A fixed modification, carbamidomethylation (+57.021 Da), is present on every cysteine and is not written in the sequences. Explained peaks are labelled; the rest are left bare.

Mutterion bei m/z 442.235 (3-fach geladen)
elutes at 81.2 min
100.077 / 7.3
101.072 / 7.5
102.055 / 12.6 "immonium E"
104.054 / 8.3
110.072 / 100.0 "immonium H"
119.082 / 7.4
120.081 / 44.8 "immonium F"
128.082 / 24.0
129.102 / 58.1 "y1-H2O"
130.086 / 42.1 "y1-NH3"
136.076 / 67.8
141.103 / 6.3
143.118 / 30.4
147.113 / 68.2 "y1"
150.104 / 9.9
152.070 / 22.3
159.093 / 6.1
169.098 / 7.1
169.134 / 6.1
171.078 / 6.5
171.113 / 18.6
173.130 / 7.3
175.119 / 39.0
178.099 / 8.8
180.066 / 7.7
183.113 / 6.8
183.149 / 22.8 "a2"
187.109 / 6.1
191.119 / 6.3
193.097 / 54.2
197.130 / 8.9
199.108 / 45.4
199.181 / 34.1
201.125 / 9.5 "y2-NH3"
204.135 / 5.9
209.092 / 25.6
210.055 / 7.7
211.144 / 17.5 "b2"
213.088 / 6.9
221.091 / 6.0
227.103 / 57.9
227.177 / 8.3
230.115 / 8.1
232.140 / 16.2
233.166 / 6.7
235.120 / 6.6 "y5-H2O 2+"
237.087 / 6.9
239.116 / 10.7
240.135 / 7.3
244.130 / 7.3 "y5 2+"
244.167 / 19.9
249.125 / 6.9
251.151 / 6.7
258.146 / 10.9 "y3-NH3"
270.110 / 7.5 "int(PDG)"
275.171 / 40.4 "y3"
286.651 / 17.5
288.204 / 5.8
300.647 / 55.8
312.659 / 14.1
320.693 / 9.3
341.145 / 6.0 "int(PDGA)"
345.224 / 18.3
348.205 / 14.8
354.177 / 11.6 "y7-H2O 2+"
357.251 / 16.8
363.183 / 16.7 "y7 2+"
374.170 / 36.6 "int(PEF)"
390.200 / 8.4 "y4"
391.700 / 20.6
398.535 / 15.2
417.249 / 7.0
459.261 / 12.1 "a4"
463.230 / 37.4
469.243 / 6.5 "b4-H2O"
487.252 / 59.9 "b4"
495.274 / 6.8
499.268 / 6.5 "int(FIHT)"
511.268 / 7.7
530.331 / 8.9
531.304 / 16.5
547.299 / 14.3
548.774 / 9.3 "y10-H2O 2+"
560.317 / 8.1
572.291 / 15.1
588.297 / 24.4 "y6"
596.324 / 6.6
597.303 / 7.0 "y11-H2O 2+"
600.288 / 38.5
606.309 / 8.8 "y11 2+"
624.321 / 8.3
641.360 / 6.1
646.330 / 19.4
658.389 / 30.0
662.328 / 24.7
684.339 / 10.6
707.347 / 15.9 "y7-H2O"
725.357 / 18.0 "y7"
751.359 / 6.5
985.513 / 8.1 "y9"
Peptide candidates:
#1 IPEFIHTPDGAK | 99%
Mods: none
Bonds covered: 10 of 11
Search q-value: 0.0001
Protein match: Pumilio domain-containing protein 12 (puf-12, Q09622)
Position in protein: 466-477
Measured neutral mass: 1323.683 Da

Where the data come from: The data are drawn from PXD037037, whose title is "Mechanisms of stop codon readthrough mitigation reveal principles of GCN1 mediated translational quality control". Species listed for the study: Caenorhabditis elegans and Homo sapiens. The digesting enzyme was trypsin. MS2 spectra: HCD, acquired on Q Exactive HF.